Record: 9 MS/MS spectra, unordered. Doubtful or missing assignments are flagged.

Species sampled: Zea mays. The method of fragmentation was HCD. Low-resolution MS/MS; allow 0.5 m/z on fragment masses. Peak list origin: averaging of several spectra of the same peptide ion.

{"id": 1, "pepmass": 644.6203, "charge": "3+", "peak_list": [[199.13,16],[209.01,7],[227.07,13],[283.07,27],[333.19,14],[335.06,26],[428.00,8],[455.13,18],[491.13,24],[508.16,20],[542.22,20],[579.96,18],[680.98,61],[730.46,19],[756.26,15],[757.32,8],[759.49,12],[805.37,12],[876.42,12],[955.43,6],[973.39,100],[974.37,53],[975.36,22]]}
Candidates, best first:
* ENGN[Deamidated]GVSDGKPAEEDVDAK	low, 50%
* EN[Deamidated]GNGVSDGKPAEEDVDAK	very low, 35%
Positional isomers that this scan does not fully resolve.
What each peak is (first sequence):
- b4²⁺, 209.01
- b2-NH3, 227.07
- b3-H2O, 283.07
- y3, 333.19
- b5-H2O, 455.13
- y10-H2O²⁺, 542.22
- y11²⁺, 579.96
- y13²⁺, 680.98
- y14²⁺, 730.46
- b8-H2O, 756.26
- y7, 805.37
- y8, 876.42
- y9-H2O, 955.43
- y9, 973.39
- y9 M+1, 974.37

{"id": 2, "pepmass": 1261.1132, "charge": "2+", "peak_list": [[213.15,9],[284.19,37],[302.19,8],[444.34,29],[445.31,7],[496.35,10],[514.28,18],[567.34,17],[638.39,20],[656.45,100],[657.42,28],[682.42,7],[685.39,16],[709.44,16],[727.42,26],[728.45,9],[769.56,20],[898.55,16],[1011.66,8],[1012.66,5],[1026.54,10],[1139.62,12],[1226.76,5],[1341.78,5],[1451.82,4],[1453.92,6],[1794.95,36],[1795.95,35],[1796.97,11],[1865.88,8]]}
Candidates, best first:
* APADTEAAPEDIDDVIELPDVPTK	high, 90%
What each peak is:
- y4, 444.34
- y4 M+1, 445.31
- b6-H2O, 567.34
- b7-H2O or y6-H2O, 638.39
- y6, 656.45
- y6 M+1, 657.42
- b8-H2O, 709.44
- b8, 727.42
- b8 M+1, 728.45
- y7, 769.56
- y8, 898.55
- y9, 1011.66
- y9 M+1, 1012.66
- y13, 1453.92
- y16, 1794.95
- y16 M+1, 1795.95
- b18 or y17, 1865.88

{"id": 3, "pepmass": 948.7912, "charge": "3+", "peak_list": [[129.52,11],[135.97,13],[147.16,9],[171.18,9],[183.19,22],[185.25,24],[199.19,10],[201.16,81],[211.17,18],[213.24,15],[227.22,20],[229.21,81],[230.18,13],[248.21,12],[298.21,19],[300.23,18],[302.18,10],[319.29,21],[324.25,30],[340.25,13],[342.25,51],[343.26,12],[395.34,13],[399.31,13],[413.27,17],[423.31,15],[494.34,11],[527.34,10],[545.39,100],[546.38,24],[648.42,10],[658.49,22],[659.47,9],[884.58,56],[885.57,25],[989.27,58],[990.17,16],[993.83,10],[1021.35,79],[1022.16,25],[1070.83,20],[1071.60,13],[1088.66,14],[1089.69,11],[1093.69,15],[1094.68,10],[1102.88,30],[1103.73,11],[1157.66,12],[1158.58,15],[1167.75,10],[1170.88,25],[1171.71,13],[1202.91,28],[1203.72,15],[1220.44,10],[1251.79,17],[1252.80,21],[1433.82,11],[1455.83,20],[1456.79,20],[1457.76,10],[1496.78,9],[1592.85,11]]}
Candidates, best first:
* EVLVAEYPGM[Oxidation]FHGFYGFPELPEATK	very high, 99%
What each peak is:
- y1, 147.16
- a2, 201.16
- b2-H2O, 211.17
- b2, 229.21
- y2, 248.21
- y3, 319.29
- b3-H2O, 324.25
- b3, 342.25
- b4-H2O, 423.31
- b5-H2O, 494.34
- y5-H2O, 527.34
- y5, 545.39
- y5 M+1, 546.38
- y6, 658.49
- y6 M+1, 659.47
- y8, 884.58
- y8 M+1, 885.57
- y18²⁺, 1021.35
- y10, 1088.66
- y10 M+1, 1089.69
- y19²⁺, 1102.88
- y21²⁺, 1202.91
- y11, 1251.79
- y13, 1455.83
- y13 M+1, 1456.79
- y14, 1592.85

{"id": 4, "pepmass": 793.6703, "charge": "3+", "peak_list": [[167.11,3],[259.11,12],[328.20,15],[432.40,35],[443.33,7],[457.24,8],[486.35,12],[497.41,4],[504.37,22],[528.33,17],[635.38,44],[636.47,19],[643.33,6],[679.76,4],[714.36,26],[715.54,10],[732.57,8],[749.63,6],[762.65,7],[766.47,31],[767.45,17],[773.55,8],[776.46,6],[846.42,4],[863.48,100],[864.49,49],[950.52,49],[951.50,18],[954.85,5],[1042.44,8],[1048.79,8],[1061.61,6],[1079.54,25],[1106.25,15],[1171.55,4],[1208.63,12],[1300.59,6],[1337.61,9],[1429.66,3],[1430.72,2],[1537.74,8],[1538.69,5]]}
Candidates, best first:
* APDDEADKAEEEESPMMETVR	very high, 99%
What each peak is:
- y7²⁺, 432.40
- b9²⁺, 457.24
- y4-H2O, 486.35
- y4, 504.37
- b5, 528.33
- y5, 635.38
- y5 M+1, 636.47
- b7, 714.36
- y6, 766.47
- y6 M+1, 767.45
- y7-NH3, 846.42
- y7, 863.48
- y7 M+1, 864.49
- y8, 950.52
- y8 M+1, 951.50
- b10, 1042.44
- y18²⁺, 1048.79
- y9-H2O, 1061.61
- y9, 1079.54
- y19²⁺, 1106.25
- b11, 1171.55
- y10, 1208.63
- b12, 1300.59
- y11, 1337.61
- b13, 1429.66
- b13 M+1, 1430.72
- y13, 1537.74
- y13 M+1, 1538.69

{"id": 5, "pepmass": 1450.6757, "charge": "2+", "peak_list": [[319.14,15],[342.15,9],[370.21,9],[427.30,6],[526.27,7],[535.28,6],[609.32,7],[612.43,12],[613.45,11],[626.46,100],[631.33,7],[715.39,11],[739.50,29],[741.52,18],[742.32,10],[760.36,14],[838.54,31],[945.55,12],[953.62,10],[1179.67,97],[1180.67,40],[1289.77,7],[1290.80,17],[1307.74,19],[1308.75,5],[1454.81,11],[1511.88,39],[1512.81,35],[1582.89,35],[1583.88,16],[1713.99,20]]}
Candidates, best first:
* ELM[Oxidation]GNSEPEALMAGFQPEDVLPDAPAR	high, 90%
What each peak is:
- y6-NH3, 609.32
- y6, 626.46
- b6-NH3, 631.33
- y7, 739.50
- b7-NH3, 760.36
- y8, 838.54
- y9, 953.62
- y11, 1179.67
- y11 M+1, 1180.67
- y12-H2O, 1289.77
- y12-NH3 or a12, 1290.80
- y12, 1307.74
- y12 M+1, 1308.75
- y13, 1454.81
- y14, 1511.88
- y14 M+1, 1512.81
- y15, 1582.89
- y15 M+1, 1583.88
- y16, 1713.99

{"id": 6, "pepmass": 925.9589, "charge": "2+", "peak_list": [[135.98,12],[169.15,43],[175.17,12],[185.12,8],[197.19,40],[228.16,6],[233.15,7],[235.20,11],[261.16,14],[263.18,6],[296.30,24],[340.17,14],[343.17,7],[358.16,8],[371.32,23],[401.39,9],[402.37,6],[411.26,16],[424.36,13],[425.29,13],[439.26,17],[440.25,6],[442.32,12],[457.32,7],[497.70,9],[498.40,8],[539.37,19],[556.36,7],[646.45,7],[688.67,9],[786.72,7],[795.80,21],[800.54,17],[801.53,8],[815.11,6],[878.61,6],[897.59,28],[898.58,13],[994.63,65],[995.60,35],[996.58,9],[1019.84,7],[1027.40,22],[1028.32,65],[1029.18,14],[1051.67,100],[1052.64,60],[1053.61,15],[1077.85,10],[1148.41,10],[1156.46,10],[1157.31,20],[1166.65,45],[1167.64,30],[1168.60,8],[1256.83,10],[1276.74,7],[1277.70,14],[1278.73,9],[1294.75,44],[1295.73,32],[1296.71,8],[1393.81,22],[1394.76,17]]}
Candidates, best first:
* EMPVVQ[Deamidated]DGPPPGGFAPVR	very high, 99%
What each peak is:
- y1, 175.17
- a2, 233.15
- b2, 261.16
- b3-H2O, 340.17
- b3, 358.16
- y3, 371.32
- y4-H2O, 424.36
- y4-NH3, 425.29
- b4-H2O, 439.26
- y4, 442.32
- b4, 457.32
- b5-NH3, 539.37
- b5, 556.36
- y6, 646.45
- y8, 800.54
- y8 M+1, 801.53
- y9, 897.59
- y9 M+1, 898.58
- y10, 994.63
- y10 M+1, 995.60
- y11, 1051.67
- y11 M+1, 1052.64
- y12, 1166.65
- y12 M+1, 1167.64
- y13-H2O, 1277.70
- y13, 1295.73
- y13 M+1, 1296.71
- y14, 1394.76

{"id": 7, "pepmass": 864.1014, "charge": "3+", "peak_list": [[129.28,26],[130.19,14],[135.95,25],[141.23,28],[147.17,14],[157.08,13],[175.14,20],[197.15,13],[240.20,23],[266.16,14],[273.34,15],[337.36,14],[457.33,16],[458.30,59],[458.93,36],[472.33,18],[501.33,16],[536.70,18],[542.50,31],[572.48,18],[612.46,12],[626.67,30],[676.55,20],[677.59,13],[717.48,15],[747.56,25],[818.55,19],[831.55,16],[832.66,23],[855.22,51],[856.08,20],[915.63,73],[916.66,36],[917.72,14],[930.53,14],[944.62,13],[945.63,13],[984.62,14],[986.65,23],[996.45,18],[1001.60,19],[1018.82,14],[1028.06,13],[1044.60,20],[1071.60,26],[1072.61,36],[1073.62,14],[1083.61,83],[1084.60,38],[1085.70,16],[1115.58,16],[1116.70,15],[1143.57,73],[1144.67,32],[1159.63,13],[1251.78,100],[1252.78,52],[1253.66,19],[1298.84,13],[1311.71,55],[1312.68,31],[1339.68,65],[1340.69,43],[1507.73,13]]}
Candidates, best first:
* AEEEERDAAAAPVPAPAPAAGFPSLR	very high, 99%
What each peak is:
- y1-H2O, 157.08
- y1, 175.14
- y9²⁺, 458.30
- y4, 472.33
- b9²⁺, 501.33
- b10²⁺, 536.70
- y11²⁺, 542.50
- b11²⁺, 572.48
- y13²⁺, 626.67
- y6, 676.55
- y7, 747.56
- y8, 818.55
- y9, 915.63
- y9 M+1, 916.66
- b8, 930.53
- y10, 986.65
- b9, 1001.60
- a10, 1044.60
- b10, 1072.61
- b10 M+1, 1073.62
- y11, 1083.61
- y11 M+1, 1084.60
- a11, 1115.58
- b11, 1143.57
- b11 M+1, 1144.67
- y13, 1251.78
- y13 M+1, 1252.78
- b13, 1339.68
- b13 M+1, 1340.69
- b15, 1507.73

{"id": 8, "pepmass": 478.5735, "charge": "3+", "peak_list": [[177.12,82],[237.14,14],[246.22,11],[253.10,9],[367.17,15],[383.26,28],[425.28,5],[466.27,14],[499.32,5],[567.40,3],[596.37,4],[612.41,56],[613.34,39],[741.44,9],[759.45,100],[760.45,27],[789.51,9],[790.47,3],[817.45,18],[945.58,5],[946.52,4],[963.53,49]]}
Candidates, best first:
* EELVGFFNDHVK	high, 90%
What each peak is:
- y2, 246.22
- y3, 383.26
- y5, 612.41
- y6-H2O, 741.44
- y6, 759.45
- y6 M+1, 760.45
- y8-H2O, 945.58
- y8, 963.53

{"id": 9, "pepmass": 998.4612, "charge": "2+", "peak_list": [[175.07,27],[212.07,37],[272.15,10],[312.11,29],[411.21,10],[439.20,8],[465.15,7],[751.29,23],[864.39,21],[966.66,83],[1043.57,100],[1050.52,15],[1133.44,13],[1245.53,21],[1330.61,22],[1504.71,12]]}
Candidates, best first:
* AC[Carbamidomethyl]AFSEDTHLLLTGGM[Oxidation]EK	low, 60%
What each peak is:
- y7, 751.29
- y8, 864.39
- b11, 1245.53
- y12, 1330.61